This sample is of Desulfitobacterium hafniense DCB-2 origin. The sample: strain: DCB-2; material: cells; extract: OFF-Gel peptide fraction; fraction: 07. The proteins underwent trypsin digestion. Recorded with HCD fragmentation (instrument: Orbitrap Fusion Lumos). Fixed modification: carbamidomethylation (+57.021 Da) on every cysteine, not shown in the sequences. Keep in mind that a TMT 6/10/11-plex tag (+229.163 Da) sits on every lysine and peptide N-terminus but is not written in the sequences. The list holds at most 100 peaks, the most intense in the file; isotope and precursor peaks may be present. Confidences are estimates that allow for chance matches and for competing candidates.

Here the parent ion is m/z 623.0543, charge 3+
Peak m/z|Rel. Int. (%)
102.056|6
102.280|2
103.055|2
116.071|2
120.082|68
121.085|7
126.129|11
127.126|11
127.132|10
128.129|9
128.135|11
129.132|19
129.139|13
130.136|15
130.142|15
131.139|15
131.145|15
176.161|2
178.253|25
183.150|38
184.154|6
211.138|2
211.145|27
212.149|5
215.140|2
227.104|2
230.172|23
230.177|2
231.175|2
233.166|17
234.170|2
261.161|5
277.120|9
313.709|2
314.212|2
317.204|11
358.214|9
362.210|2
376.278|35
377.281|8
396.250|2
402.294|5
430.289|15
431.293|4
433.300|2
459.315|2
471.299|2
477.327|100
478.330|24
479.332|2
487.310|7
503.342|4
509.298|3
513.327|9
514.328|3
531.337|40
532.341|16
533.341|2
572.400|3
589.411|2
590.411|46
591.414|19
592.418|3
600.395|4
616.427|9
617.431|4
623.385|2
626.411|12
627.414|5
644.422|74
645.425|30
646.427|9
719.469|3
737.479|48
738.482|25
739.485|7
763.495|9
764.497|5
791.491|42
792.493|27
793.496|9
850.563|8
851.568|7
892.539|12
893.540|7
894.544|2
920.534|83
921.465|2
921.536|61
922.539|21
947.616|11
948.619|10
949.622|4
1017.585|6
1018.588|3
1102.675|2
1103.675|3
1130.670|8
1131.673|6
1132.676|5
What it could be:
- SITLFEPLFITK - 99%
Modified residues: only the fixed ones
Theoretical neutral mass: 1866.1272 Da
Error: +7.4 ppm
Intensity explained: 95%
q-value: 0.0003
Taxon: Desulfitobacterium hafniense
Observed mass: 1866.141 Da
Termini: one end was not made by the enzyme
Identified fragments: y1 376.28, y2 477.33, y3 590.41, y4 737.48, y5 850.56, y6 947.62, b1 317.20, b2 430.29, b3 531.34, b4 644.42, b5 791.49, b6 920.53, b7 1017.59, b8 1130.67, y2-H2O 459.32, y3-H2O 572.40, y4-H2O 719.47, b3-H2O 513.33, b4-H2O 626.41, a2 402.29, a3 503.34, a4 616.43, a5 763.50, a6 892.54, a8 1102.68, int(PL-CO) 183.15, int(PL) 211.15, int(IT) 215.14, int(EP) 227.10, int(LF-CO) 233.17, int(LF) 261.16, int(FE) 277.12, int(PLF) 358.21, int(TLF) 362.21, int(PLFI) 471.30, imm(E) 102.06, imm(F) 120.08, intact tag 230.17, reporter ion 126.13, reporter ion 127.13, reporter ion 127.13, reporter ion 128.13, reporter ion 128.14, reporter ion 129.13, reporter ion 129.14, reporter ion 130.14, reporter ion 130.14, reporter ion 131.14, reporter ion 131.15, imm(F) iso1 121.09, int(PL-CO) iso1 184.15, int(PL) iso1 212.15, intact tag iso1 231.18, int(LF-CO) iso1 234.17, y1 iso1 377.28, b2 iso1 431.29, y2 iso1 478.33, y2 iso2 479.33, b3-H2O iso1 514.33, b3 iso1 532.34, b3 iso2 533.34, y3 iso1 591.41, y3 iso2 592.42, a4 iso1 617.43, b4-H2O iso1 627.41, b4 iso1 645.43, b4 iso2 646.43, y4 iso1 738.48, y4 iso2 739.49, a5 iso1 764.50, b5 iso1 792.49, b5 iso2 793.50, y5 iso1 851.57, a6 iso1 893.54, a6 iso2 894.54, b6 iso1 921.54, b6 iso2 922.54, y6 iso1 948.62, y6 iso2 949.62, b7 iso1 1018.59, a8 iso1 1103.68, b8 iso1 1131.67, b8 iso2 1132.68